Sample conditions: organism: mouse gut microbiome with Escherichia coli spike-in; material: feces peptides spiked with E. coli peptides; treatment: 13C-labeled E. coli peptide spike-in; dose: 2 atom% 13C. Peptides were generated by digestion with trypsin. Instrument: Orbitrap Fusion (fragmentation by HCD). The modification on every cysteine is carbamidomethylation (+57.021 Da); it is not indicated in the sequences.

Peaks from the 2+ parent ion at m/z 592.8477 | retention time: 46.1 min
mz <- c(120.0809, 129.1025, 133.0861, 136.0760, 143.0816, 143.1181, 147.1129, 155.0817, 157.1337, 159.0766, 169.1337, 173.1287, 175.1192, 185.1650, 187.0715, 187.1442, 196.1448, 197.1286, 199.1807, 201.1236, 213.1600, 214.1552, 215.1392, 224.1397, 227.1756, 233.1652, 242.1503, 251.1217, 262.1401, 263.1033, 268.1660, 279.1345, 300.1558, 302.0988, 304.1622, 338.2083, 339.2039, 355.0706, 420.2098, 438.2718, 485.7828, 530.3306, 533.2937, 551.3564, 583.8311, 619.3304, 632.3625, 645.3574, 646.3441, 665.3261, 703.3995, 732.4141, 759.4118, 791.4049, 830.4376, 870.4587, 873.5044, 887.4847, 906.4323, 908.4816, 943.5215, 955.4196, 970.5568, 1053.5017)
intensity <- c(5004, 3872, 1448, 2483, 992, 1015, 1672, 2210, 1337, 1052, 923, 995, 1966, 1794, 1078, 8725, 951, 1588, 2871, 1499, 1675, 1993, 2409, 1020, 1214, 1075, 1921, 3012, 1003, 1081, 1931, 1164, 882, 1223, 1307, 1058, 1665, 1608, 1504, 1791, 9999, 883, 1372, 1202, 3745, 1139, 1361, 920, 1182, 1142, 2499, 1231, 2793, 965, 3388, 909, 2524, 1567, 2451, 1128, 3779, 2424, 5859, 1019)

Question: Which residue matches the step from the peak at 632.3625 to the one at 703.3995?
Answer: The difference is 71.0370, which corresponds to alanine (A), residue mass 71.0371.

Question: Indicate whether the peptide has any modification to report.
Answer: No, none.

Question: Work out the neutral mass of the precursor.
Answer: The m/z less the proton mass (1.00728), all multiplied by 2, is 1183.681 Da.

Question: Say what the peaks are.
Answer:
187.1442 a2
197.1286 b2-H2O
215.1392 b2
242.1503 int(GIA)
262.1401 y2
268.1660 int(LPG)
339.2039 int(PGIA)
420.2098 y4
438.2718 int(PGIAV)
485.7828 y10++
533.2937 y5
551.3564 int(PGIAVI)
632.3625 y6
703.3995 y7
873.5044 y9
970.5568 y10

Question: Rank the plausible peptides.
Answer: {"TLPGIAVISAKD": 0.99}

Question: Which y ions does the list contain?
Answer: y2, y4, y5, y6, y7, y9 and y10.

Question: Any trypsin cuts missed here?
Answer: Cleavage was missed after K11, for a total of 1.

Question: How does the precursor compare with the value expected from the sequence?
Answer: The m/z calculates to 592.8479, so the error is -0.3 ppm.

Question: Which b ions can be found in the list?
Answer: b2.